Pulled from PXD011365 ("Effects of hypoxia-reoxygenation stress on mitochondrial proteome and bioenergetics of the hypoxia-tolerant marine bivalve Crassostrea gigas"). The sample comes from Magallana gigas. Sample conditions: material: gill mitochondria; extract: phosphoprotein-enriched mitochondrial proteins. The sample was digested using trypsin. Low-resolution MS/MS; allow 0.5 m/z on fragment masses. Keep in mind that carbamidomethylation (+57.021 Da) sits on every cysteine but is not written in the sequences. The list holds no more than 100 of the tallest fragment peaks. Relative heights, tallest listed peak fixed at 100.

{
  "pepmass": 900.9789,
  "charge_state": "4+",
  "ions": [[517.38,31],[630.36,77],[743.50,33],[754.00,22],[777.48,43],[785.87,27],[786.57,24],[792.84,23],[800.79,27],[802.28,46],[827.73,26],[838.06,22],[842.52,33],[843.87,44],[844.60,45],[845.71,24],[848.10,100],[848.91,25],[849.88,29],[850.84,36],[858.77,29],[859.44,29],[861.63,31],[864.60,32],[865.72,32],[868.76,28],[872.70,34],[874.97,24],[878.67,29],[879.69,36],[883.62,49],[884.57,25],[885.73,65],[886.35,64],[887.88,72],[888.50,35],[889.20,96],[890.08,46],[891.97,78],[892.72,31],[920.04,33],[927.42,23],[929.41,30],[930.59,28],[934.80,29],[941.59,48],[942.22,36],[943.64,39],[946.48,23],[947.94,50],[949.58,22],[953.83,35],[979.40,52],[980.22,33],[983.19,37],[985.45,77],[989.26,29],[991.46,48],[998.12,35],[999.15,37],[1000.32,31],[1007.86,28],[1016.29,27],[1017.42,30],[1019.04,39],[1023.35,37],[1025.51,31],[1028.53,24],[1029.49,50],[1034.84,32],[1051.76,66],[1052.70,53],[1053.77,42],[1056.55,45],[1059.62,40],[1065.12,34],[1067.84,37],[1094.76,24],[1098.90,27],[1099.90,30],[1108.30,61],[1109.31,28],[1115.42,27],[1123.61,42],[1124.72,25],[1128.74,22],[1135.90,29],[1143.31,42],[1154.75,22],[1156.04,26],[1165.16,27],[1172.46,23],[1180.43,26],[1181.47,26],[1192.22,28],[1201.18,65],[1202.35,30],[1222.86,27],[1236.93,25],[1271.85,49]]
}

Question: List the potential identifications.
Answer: SKNTEVTVASQLQSELDSLGKLNVNTTLIDVQR (confident, 99%)

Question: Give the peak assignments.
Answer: 630.36 = y5, 886.35 = y16++ or b25+++, 1108.30 = y20++, 1271.85 = b24++, 844.60 = y7, 1059.62 = y9, 943.64 = y17++, 743.50 = y6, 517.38 = y4, 1017.42 = b10, 858.77 = b16++, 859.44 = b8, 1165.16 = b22++, 1016.29 = b19++, 845.71 = y7 M+1

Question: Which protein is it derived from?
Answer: Alpha-aminoadipic semialdehyde synthase, mitochondrial (CGI_10022642, K1Q1Q9), residues 484 to 516.